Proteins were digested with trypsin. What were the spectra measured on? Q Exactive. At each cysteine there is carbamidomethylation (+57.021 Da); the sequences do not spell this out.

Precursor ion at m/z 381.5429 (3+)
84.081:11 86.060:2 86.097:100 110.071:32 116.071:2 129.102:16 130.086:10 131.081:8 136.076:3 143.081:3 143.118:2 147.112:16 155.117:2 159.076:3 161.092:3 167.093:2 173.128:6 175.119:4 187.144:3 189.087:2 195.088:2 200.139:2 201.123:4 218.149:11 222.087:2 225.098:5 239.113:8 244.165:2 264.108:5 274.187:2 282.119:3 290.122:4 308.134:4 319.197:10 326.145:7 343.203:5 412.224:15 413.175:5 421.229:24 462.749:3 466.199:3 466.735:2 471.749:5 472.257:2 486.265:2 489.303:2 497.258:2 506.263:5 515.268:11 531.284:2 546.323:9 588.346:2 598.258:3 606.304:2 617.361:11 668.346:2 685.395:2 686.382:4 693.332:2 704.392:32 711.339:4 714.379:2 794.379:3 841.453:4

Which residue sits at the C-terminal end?
Residue: lysine (K).

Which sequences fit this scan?
LSTHSAGGLTAK
Estimated probability: 99%
Other possibilities: none close

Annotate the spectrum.
ion	m/z
K-NH3 immonium	84.081
L/I immonium	86.097
H immonium	110.071
y1-H2O+	129.102
y1-NH3+	130.086
int. SA-CO	131.081
y1+	147.112
int. SA	159.076
int. ST-CO	161.092
a2+	173.128
int. ST	189.087
y2-H2O+	200.139
b2+	201.123
y2+	218.149
int. HS	225.098
int. TH	239.113
int. STH-H2O	308.134
y3+	319.197
int. STH	326.145
y9-H2O++	412.224
int. STHS	413.175
y9++	421.229
y10-H2O++	462.749
y10++	471.749
y5+	489.303
y11-H2O++	506.263
y11++	515.268
y6+	546.323
y7+	617.361
y8-H2O+	686.382
b8-H2O+	693.332
y8+	704.392
b8+	711.339
y9+	841.453

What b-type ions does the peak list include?
b2 and b8.

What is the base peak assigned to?
The peak at m/z 86.097 is the ion L/I immonium, which here means the immonium ion of leucine or isoleucine.

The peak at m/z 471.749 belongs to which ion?
m/z: 471.749 | Ion: y10++ | Description: the last 10 residues (THSAGGLTAK), charge 2+

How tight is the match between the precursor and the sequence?
Theory gives m/z 381.5437; the error is then -2.0 ppm.